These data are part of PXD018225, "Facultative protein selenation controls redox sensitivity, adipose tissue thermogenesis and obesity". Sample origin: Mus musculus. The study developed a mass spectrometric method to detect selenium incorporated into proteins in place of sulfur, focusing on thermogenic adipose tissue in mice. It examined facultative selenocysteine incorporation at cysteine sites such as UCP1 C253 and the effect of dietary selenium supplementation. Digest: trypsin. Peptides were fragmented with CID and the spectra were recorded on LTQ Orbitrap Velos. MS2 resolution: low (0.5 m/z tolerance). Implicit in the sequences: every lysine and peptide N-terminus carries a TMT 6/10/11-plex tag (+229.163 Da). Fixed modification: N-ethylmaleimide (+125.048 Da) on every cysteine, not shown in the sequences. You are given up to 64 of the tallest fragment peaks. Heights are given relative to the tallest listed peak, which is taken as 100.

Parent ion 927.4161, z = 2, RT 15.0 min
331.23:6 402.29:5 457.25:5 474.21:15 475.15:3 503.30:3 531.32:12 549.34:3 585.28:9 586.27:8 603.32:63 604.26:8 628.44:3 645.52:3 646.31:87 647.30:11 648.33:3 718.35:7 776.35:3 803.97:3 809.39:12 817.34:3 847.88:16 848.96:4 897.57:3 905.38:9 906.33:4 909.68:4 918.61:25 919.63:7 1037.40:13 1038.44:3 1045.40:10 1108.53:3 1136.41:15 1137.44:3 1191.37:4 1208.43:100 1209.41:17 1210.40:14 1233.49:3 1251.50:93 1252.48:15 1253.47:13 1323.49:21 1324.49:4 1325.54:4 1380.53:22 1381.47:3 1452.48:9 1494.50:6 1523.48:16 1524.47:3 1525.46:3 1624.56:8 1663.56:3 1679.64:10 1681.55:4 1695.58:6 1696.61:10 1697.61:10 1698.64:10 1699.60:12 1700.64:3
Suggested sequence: TAEDYCVDENGQR (confidence 99%)
Precursor mass error: +4.1 ppm
Intensity explained: 79%
Backbone bonds with an ion: 11 of 12
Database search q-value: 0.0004
From protein: Long-chain-fatty-acid--CoA ligase 4 (Acsl4, Q9QUJ7)
Organism: Mus musculus
Neutral mass: 1852.818 Da
Order not shown by the fragments: G11-Q12
Explained peaks:
331.23 b(1)
402.29 b(2)
457.25 y(4)-NH3
474.21 y(4)
475.15 y(4) 13C
503.30 a(3)
531.32 b(3)
585.28 y(5)-H2O
603.32 y(5)
604.26 y(5) 13C
646.31 b(4)
647.30 b(4) 13C
718.35 y(6)
809.39 b(5)
817.34 y(7)
918.61 precursor-H2O++
1037.40 b(6)
1038.44 b(6) 13C
1045.40 y(8)
1108.53 a(7)
1136.41 b(7)
1137.44 b(7) 13C
1191.37 y(9)-NH3
1208.43 y(9)
1209.41 y(9) 13C
1233.49 b(8)-H2O
1251.50 b(8)
1252.48 b(8) 13C
1323.49 y(10)
1324.49 y(10) 13C
1380.53 b(9)
1381.47 b(9) 13C
1452.48 y(11)
1494.50 b(10)
1523.48 y(12)
1524.47 y(12) 13C
1679.64 b(12)